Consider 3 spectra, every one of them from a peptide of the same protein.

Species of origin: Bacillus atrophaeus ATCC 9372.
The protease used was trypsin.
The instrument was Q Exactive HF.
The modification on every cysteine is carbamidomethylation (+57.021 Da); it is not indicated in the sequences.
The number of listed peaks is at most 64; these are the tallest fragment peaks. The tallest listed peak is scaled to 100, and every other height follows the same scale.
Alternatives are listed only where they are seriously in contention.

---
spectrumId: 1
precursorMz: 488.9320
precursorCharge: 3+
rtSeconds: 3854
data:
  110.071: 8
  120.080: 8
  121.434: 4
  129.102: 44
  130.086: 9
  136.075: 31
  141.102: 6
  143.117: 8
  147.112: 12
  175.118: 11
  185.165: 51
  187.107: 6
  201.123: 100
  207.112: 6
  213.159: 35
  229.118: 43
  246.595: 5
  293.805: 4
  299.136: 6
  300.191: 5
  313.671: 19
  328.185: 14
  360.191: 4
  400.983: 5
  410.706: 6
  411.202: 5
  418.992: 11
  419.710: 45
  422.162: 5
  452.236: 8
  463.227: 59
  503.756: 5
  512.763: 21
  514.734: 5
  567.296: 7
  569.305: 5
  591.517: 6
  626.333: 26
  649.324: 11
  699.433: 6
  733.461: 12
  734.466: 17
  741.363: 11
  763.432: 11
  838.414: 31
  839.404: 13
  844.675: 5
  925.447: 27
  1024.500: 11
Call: DIVIVSPDHGGVTR (very strong, 99%)
Explained peaks: y1 at 175.12; y6 at 626.33; y6^2 at 313.67; y7 at 741.36; y8 at 838.41; y8^2 at 419.71; y9 at 925.45; y9^2 at 463.23; y10 at 1024.50; y10^2 at 512.76; y11^2 at 569.31; b2 at 229.12; b3 at 328.19; y8-H2O^2 at 410.71; y8-NH3^2 at 411.20; y10-H2O^2 at 503.76; a2 at 201.12; a3 at 300.19; IV-CO internal at 185.17; VS internal at 187.11; IV internal at 213.16; immonium H at 110.07

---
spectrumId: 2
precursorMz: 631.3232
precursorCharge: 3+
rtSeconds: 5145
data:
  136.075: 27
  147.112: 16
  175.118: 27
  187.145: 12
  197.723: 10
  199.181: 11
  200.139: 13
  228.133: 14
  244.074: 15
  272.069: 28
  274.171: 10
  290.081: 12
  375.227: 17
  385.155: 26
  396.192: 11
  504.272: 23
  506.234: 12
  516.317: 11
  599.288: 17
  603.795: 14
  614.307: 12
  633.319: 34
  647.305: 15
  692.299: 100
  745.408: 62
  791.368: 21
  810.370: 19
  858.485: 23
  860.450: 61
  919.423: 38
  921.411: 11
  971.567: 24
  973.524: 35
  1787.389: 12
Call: RFSDGEVQINIEESIR (very strong, 99%)
Explained peaks: y1 at 175.12; y4 at 504.27; y5 at 633.32; y7 at 860.45; y8 at 973.52; b4 at 506.23; b6 at 692.30; b7 at 791.37; b7^2 at 396.19; b8 at 919.42; VQ-CO internal at 200.14; VQ internal at 228.13

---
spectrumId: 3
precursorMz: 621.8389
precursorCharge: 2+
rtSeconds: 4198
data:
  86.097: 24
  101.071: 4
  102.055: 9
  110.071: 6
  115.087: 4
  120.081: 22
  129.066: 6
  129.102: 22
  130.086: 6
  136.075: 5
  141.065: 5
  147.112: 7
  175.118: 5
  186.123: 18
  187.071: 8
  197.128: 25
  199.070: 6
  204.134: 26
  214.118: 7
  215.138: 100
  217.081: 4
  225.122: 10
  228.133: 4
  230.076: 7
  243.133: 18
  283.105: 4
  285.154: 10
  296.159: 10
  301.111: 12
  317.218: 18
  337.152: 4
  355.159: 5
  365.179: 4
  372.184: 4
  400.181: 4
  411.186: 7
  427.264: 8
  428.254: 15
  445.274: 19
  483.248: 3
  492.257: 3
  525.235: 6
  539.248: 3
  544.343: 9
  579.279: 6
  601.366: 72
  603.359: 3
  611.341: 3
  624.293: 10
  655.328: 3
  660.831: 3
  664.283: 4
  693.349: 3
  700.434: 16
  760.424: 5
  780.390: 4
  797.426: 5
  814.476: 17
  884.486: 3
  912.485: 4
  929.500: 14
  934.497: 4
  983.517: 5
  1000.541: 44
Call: EIADNVGVQLGK (very strong, 99%)
Explained peaks: y1 at 147.11; y2 at 204.13; y3 at 317.22; y4 at 445.27; y5 at 544.34; y6 at 601.37; y7 at 700.43; y8 at 814.48; y9 at 929.50; y10 at 1000.54; b2 at 243.13; y1-H2O at 129.10; y1-NH3 at 130.09; y2-H2O at 186.12; y4-H2O at 427.26; y4-NH3 at 428.25; y9-NH3 at 912.49; y10-NH3 at 983.52; y10-NH3^2 at 492.26; b2-H2O at 225.12; b3-H2O at 296.16; b4-H2O at 411.19; b5-H2O at 525.24; b6-H2O at 624.29; b8-H2O at 780.39; a1 at 102.06; a2 at 215.14; AD internal at 187.07; NV internal at 214.12; VQ internal at 228.13; DN internal at 230.08; GVQ internal at 285.15; ADN internal at 301.11; ADNV internal at 400.18; immonium L/I at 86.10; immonium Q at 101.07

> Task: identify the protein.
Ribose-phosphate pyrophosphokinase (prs, A0ABM5M3B0).

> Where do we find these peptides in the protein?
EIADNVGVQLGK (24-35), RFSDGEVQINIEESIR (40-55), DIVIVSPDHGGVTR (168-181).

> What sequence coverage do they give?
42 out of 317 residues (13%).